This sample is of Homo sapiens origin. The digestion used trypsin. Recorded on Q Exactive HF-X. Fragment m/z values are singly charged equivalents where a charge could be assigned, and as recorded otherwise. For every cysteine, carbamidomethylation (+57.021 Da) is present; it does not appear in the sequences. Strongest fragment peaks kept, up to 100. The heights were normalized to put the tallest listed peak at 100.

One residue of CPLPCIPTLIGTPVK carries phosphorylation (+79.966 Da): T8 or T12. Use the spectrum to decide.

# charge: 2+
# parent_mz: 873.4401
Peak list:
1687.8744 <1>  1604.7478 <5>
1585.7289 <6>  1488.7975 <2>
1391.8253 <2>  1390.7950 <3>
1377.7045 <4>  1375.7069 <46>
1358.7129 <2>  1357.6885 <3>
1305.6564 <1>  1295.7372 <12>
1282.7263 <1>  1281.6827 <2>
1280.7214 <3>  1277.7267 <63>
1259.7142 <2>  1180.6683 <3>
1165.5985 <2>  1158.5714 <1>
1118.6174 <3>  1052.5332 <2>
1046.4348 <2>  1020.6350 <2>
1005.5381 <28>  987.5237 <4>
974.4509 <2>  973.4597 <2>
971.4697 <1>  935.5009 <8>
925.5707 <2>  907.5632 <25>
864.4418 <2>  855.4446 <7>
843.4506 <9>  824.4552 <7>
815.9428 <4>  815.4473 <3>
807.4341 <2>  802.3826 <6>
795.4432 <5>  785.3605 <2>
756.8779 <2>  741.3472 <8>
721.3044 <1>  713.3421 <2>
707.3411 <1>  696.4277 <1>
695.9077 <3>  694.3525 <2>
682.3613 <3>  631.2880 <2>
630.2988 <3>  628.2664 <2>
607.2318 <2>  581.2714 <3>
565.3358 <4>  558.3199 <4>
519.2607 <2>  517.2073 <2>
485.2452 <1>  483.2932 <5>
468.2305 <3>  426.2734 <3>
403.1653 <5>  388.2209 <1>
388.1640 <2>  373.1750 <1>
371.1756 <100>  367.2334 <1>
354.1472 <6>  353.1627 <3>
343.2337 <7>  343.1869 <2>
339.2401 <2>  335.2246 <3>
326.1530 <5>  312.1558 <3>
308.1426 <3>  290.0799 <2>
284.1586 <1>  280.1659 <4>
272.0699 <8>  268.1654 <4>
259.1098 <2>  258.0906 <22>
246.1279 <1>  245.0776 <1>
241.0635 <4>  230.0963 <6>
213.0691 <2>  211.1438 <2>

Localization to T12 is in line with y5 at 581.2714, y6 at 694.3525 and b10 at 1165.5985; localization to T8 is not. The site is T12, and the peptide is written CPLPCIPTLIGT[Phospho]PVK.

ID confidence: 99%
Ion assignments: y3 at 343.2337 | y5 at 581.2714 | y6 at 694.3525 | y7 at 807.4341 | y9 at 1005.5381 | y10 at 1118.6174 | y12 at 1375.7069 | y13 at 1488.7975 | b2 at 258.0906 | b3 at 371.1756 | b4 at 468.2305 | b5 at 628.2664 | b6 at 741.3472 | b9 at 1052.5332 | b10 at 1165.5985 | y4-H3PO4 at 426.2734 | y5-H3PO4 at 483.2932 | y9-H3PO4 at 907.5632 | y9-H2O at 987.5237 | y10-H3PO4 at 1020.6350 | y11-H3PO4 at 1180.6683 | y12-H3PO4 at 1277.7267 | y12-H2O at 1357.6885 | y13-H3PO4 at 1390.7950 | y13-H3PO4(2+) at 695.9077 | b3-H2O at 353.1627 | b12-H3PO4 at 1305.6564 | a2 at 230.0963 | p-H3PO4(2+) at 824.4552 | p-H2O(2+) at 864.4418 | internal-PL at 211.1438 | internal-PCIPTL at 682.3613